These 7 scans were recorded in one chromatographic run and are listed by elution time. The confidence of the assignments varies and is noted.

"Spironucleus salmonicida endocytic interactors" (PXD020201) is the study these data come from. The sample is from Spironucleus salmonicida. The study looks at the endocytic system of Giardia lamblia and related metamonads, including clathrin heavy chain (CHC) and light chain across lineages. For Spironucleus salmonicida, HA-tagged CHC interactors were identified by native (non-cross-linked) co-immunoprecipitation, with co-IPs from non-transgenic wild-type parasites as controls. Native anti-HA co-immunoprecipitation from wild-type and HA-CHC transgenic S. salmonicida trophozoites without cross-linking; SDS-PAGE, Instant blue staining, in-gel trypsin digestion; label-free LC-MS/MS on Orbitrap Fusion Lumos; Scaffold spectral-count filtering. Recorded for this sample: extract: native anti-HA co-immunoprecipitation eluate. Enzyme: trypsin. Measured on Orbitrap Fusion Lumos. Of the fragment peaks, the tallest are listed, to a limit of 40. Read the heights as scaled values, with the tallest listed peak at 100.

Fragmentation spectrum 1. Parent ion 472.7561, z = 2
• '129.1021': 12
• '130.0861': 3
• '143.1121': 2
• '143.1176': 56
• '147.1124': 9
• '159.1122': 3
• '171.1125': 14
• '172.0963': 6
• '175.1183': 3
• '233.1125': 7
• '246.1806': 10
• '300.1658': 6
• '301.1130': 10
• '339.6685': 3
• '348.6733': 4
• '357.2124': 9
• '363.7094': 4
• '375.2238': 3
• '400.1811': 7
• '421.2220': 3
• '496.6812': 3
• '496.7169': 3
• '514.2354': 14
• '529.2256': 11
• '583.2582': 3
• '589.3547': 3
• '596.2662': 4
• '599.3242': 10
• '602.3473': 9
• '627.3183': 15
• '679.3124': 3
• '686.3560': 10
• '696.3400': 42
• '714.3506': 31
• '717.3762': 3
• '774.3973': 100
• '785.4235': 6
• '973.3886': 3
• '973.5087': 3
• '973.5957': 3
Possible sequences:
1. AVGDQVEVK	95%
Formula: C40H69N11O15
Monoisotopic mass: 943.4975 Da
Precursor error: +0.2 ppm
Bond coverage: 6 of 8
Ions assigned:
129.10 → y1-18
130.09 → y1-17
143.12 → a2
147.11 → y1
171.11 → b2
246.18 → y2
301.11 → internal GDQ
357.21 → y3-18
375.22 → y3
400.18 → internal VGDQ
602.35 → y5
717.38 → y6
774.40 → y7

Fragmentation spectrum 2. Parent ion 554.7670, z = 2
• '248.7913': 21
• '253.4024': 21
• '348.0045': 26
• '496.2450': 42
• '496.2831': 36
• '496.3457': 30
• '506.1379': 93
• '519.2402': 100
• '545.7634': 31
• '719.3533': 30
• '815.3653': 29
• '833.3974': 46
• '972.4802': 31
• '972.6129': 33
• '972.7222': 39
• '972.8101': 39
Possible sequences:
1. QFNSINEEK	90%
Formula: C47H73N13O18
Monoisotopic mass: 1107.5197 Da
Precursor error: -0.2 ppm
Bond coverage: 3 of 8
Protein match: Dynein heavy chain (SS50377_13758, V6LR57)
Ions assigned:
519.24 → y4
545.76 → parent-18^2
719.35 → y6
815.37 → b7-18
833.40 → y7

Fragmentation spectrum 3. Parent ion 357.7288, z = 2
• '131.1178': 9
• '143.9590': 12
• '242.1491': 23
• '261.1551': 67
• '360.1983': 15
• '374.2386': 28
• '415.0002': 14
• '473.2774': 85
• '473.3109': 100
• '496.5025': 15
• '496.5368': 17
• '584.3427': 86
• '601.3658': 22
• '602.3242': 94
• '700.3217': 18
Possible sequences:
1. ALGVINK	45%
Ions assigned:
242.15 → b3
261.16 → y2
374.24 → y3
473.31 → y4

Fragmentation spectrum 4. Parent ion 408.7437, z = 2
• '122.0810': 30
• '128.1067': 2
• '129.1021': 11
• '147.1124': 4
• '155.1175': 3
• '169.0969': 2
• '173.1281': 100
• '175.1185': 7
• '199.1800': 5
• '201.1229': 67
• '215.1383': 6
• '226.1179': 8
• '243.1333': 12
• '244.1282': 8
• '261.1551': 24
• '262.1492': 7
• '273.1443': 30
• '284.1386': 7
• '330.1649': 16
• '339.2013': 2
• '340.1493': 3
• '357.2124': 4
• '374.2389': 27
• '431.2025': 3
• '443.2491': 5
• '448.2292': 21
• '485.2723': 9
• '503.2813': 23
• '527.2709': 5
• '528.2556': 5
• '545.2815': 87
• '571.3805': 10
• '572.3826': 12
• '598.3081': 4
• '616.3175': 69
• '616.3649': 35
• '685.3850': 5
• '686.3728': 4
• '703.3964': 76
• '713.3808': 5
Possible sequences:
1. LSLELNK	99%
Formula: C36H65N9O12
Monoisotopic mass: 815.4753 Da
Precursor error: -3.0 ppm
Bond coverage: 6 of 6
Protein match: Dynein heavy chain (SS50377_14661, V6LX80)
Ions assigned:
129.10 → y1-18
147.11 → y1
173.13 → a2
201.12 → b2
215.14 → internal LE-28
243.13 → internal LE
244.13 → y2-17
261.16 → y2
330.16 → internal SLE
357.21 → y3-17
374.24 → y3
443.25 → b4
485.27 → y4-18
503.28 → y4
616.36 → y5
685.39 → y6-18
686.37 → y6-17
703.40 → y6

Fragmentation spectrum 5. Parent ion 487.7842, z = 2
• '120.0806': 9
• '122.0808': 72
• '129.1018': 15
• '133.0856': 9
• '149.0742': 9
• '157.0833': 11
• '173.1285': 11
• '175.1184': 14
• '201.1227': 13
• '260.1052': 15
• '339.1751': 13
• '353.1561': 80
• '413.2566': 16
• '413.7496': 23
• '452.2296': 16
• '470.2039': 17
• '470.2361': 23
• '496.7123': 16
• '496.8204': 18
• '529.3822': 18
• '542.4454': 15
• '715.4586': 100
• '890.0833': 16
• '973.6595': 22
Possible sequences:
1. MQWLIKR	60%
Ions assigned:
175.12 → y1
260.11 → b2
413.26 → internal WLI
413.75 → y6-17^2
529.38 → y4
715.46 → y5

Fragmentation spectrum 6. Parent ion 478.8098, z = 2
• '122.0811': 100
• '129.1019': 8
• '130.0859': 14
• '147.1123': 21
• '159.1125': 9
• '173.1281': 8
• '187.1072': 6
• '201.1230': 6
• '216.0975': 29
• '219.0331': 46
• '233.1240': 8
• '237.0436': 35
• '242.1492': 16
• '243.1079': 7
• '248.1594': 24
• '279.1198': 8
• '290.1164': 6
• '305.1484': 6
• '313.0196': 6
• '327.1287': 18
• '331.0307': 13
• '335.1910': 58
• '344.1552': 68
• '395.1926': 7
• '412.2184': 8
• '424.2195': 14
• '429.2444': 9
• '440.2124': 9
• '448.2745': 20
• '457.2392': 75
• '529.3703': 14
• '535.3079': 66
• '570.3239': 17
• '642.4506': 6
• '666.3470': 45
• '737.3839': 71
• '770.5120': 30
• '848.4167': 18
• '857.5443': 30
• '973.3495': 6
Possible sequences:
1. VSGALIGVLK	90%
Formula: C44H81N11O12
Monoisotopic mass: 955.6066 Da
Precursor error: -1.6 ppm
Bond coverage: 5 of 9
Protein match: Uncharacterized protein (SS50377_12332, V6LSJ0)
Ions assigned:
129.10 → y1-18
130.09 → y1-17
147.11 → y1
159.11 → a2
187.11 → b2
529.37 → y5
642.45 → y6
770.51 → y8
857.54 → y9
Probable second peptide in the scan: TNQLIQAMSLSTK/3 at m/z 478.93, with b2 216.10, y2 248.16, y3 335.19, b3 344.16, y4 448.27, b4 457.24, y5 535.31, b5 570.32, y6 666.35, y7 737.38

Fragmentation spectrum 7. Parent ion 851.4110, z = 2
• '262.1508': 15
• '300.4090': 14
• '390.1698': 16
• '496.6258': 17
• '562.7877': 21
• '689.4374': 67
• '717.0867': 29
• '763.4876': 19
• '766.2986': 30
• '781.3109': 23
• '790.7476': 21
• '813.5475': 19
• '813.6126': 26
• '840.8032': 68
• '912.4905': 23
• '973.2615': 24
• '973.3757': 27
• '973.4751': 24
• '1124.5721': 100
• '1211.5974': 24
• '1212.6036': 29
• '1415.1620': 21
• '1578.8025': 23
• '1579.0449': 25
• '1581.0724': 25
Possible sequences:
1. LTEM(ox)SPDFSAFVVSR	90%
Formula: C75H116N18O25S
Monoisotopic mass: 1700.8080 Da
Precursor error: -0.3 ppm
Bond coverage: 4 of 14
Protein match: Dynein heavy chain (SS50377_10599, V6M6R8)
Ions assigned:
262.15 → y2
562.79 → y10^2
912.49 → y8
1124.57 → y10
1211.60 → y11
1212.60 → y11 13C